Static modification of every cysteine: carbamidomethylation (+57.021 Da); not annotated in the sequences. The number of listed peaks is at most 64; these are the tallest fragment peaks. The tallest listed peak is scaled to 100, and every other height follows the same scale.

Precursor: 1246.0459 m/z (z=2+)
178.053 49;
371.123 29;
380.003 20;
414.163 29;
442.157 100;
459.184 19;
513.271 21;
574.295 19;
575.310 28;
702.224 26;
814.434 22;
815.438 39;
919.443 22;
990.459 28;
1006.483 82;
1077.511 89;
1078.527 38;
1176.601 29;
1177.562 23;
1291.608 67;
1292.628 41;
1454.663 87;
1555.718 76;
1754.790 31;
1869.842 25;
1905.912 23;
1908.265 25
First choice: QGSDAYDAQTYDVASSEQQQTAK
Match probability: 99%
Modified residues: none; Chemical formula: C102H155N29O44; Precursor error: -0.4 ppm; Source protein: Midasin (Mdn1, A2ANY6); Residues: 5147-5169; Precursor neutral mass: 2490.077 Da; Residues the ladder does not order: Q1-A5, A8-Q9, S16-Q18, Q19-K23
Identified fragments:
178.053 49 <none>;
371.123 29 <b4-NH3>;
380.003 20 <none>;
414.163 29 <none>;
442.157 100 <b5-NH3>;
459.184 19 <b5>;
513.271 21 <none>;
574.295 19 <none>;
575.310 28 <y5>;
702.224 26 <none>;
814.434 22 <none>;
815.438 39 <none>;
919.443 22 <y8>;
990.459 28 <none>;
1006.483 82 <y9>;
1077.511 89 <y10>;
1078.527 38 <none>;
1176.601 29 <y11>;
1177.562 23 <none>;
1291.608 67 <y12>;
1292.628 41 <none>;
1454.663 87 <y13>;
1555.718 76 <y14>;
1754.790 31 <y16>;
1869.842 25 <y17>;
1905.912 23 <none>;
1908.265 25 <none>

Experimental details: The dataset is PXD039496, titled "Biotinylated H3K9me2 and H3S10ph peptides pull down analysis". This one is from Mus musculus. The sample: strain: EGFP-SSC cell line; material: spermatogonial stem cell lysate; time: 48 h differentiation co-culture; extract: biotin-streptavidin peptide pull-down, on-bead digest. Enzymatic digestion was performed using trypsin. For these measurements the instrument was Orbitrap Fusion Lumos. Where isotope peaks gave a fragment's charge, it was converted to its singly charged m/z.